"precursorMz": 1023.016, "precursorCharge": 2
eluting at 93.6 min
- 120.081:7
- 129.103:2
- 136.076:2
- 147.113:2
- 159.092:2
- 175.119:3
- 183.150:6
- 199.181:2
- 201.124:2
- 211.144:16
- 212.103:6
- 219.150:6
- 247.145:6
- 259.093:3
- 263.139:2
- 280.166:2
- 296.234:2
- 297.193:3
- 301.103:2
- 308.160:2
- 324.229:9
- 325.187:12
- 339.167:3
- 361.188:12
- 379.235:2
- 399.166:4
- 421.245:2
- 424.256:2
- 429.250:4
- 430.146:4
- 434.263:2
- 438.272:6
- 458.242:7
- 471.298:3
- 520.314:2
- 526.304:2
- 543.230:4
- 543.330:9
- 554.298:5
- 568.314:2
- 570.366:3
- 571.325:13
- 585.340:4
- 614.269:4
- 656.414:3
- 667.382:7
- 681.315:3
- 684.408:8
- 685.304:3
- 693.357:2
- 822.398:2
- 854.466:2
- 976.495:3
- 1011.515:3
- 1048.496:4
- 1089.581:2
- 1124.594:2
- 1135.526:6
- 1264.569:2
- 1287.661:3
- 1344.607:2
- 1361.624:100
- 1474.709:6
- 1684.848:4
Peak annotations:
| m/z | ion |
|---|---|
| 1361.62 | y11 |
| 211.14 | internal-PL |
| 571.33 | b5 |
| 361.19 | b3 |
| 325.19 | internal-NPL |
| 543.33 | a5 |
| 324.23 | internal-PLI |
| 684.41 | b6 |
| 458.24 | b4 |
| 120.08 | immonium F |
| 667.38 | b6-17 |
| 219.15 | a2 |
| 247.15 | b2 |
| 1474.71 | y12 |
| 212.10 | internal-NP |
| 1135.53 | y9 |
| 183.15 | internal-PL-28 |
| 438.27 | internal-NPLI |
| 554.30 | b5-17 |
| 1048.50 | y8 |
| 1684.85 | y14 |
| 681.32 | y11^2+ |
| 656.41 | a6 |
| 175.12 | y1 |
| 259.09 | internal-EE |
| 693.36 | y5 |
| 822.40 | y6 |
| 424.26 | internal-VNPL |
| 1264.57 | y10 |
| 1344.61 | y11-17 |
Peptide matches:
#1 FVNPLIPESPEEEELFR, 0.99
Modifications: none
Chemical formula: C94H141N21O30
Explained intensity: 76%
Stretches of unproven order: F1-V2, P10-E11, E13-F16

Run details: The specimen is from Homo sapiens. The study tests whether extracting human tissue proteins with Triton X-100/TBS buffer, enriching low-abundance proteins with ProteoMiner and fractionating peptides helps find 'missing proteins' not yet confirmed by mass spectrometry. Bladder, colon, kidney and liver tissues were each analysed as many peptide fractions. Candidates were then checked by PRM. Recorded for this sample: material: kidney tissue; method: LC-MS/MS, Q Exactive HF. The fragments were produced by HCD.